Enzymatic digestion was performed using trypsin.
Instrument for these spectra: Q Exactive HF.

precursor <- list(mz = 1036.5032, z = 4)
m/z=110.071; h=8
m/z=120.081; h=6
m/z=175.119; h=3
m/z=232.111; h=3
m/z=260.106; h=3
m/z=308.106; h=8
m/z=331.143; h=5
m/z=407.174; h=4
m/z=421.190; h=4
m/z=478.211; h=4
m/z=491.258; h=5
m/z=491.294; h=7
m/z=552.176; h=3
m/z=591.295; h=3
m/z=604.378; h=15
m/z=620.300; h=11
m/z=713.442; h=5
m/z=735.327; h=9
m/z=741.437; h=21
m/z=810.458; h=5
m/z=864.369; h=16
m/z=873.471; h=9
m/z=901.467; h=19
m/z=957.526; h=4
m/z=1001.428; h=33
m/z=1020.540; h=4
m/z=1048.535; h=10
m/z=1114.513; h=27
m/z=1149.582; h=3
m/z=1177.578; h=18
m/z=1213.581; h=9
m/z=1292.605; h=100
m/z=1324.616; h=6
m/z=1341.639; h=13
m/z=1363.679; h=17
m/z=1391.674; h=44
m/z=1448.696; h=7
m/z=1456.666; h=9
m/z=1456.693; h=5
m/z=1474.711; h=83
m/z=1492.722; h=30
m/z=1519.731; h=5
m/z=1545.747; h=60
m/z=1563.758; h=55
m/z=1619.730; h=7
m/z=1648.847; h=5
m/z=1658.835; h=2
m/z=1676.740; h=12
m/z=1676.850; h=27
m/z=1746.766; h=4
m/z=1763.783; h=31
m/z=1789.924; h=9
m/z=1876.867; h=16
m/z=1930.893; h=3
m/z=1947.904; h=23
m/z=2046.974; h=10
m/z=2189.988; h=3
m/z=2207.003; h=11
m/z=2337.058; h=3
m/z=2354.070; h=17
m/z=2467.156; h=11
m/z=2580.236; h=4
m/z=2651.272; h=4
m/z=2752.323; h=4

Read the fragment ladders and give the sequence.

Precursor: m/z 1036.5032; charge: 4+; neutral mass: 4141.984 Da.

From the C-terminus, the y series, with water plus one proton (19.018) as its origin:
y1 175.119: +156.101 = R
y ion 491.258: +316.139 = a gap (could be C(+57.02) + R, in either order)
y ion 620.300: +129.042 = E
y ion 735.327: +115.027 = D
y ion 864.369: +129.042 = E
y ion 1001.428: +137.059 = H
y ion 1114.513: +113.085 = L/I
y ion 1213.581: +99.068 = V
y ion 1341.639: +128.058 = Q
y ion 1456.666: +115.027 = D
y ion 1619.730: +163.064 = Y
y ion 1676.740: +57.010 = G
y ion 1763.783: +87.043 = S
y ion 1876.867: +113.084 = L/I
y ion 1947.904: +71.037 = A
y ion 2046.974: +99.070 = V
y ion 2207.003: +160.029 = C(+57.02)
y ion 2354.070: +147.067 = F
y ion 2467.156: +113.086 = L/I
y ion 2580.236: +113.080 = L/I
y ion 2651.272: +71.036 = A
y ion 2752.323: +101.051 = T
Step from the final y ion to the whole peptide (MH+): 1390.67 = a stretch that the mass alone does not identify

b ladder as read from the N-terminus, with a proton (1.007) as the base:
b1 491.294: +490.287 = W with the terminal +304.21
b2 604.378: +113.084 = L/I
b3 741.437: +137.059 = H
b4 901.467: +160.030 = C(+57.02)
b5 1048.535: +147.068 = F
b6 1177.578: +129.043 = E
b7 1292.605: +115.027 = D
b8 1391.674: +99.069 = V
b9 1492.722: +101.048 = T
b10 1563.758: +71.036 = A
b11 1676.850: +113.092 = L/I
b12 1789.924: +113.074 = L/I

Sequence with mass gaps: [TMTpro]-WLHC[Carbamidomethyl]FEDVTALLFC[Carbamidomethyl]VALSGYDQVLHEDE<316.139>R. L stands for leucine or isoleucine, which have the same mass.

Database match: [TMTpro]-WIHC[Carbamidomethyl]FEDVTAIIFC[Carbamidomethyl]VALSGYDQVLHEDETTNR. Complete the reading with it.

TTN accounts for the 316.139 gap (calc. 316.138).
The whole peptide comes to 4141.984 Da, against 4141.984 measured.

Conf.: confident
Peak labels: 110.071 [immonium H], 120.081 [immonium F], 175.119 [y1], 232.111 [int(C[Carbamidomethyl]V-CO)], 260.106 [int(C[Carbamidomethyl]V)], 308.106 [int(C[Carbamidomethyl]F)], 331.143 [int(C[Carbamidomethyl]VA)], 407.174 [int(FC[Carbamidomethyl]V)], 421.190 [int(IFC[Carbamidomethyl])], 478.211 [int(FC[Carbamidomethyl]VA)], 491.258 [y4], 491.294 [b1], 552.176 [int(C[Carbamidomethyl]FED)], 604.378 [b2], 620.300 [y5], 713.442 [a3], 735.327 [y6], 741.437 [b3], 864.369 [y7], 873.471 [a4], 901.467 [b4], 1001.428 [y8], 1020.540 [a5], 1048.535 [b5], 1114.513 [y9], 1149.582 [a6], 1177.578 [b6], 1213.581 [y10], 1292.605 [b7], 1324.616 [y11-NH3], 1341.639 [y11], 1363.679 [a8], 1391.674 [b8], 1456.666 [y12], 1474.711 [b9-H2O], 1492.722 [b9], 1545.747 [b10-H2O], 1563.758 [b10], 1619.730 [y13], 1648.847 [a11], 1658.835 [b11-H2O], 1676.740 [y14], 1676.850 [b11], 1746.766 [y15-NH3], 1763.783 [y15], 1789.924 [b12], 1876.867 [y16], 1930.893 [y17-NH3], 1947.904 [y17], 2046.974 [y18], 2189.988 [y19-NH3], 2207.003 [y19], 2337.058 [y20-NH3], 2354.070 [y20], 2467.156 [y21], 2580.236 [y22], 2651.272 [y23], 2752.323 [y24]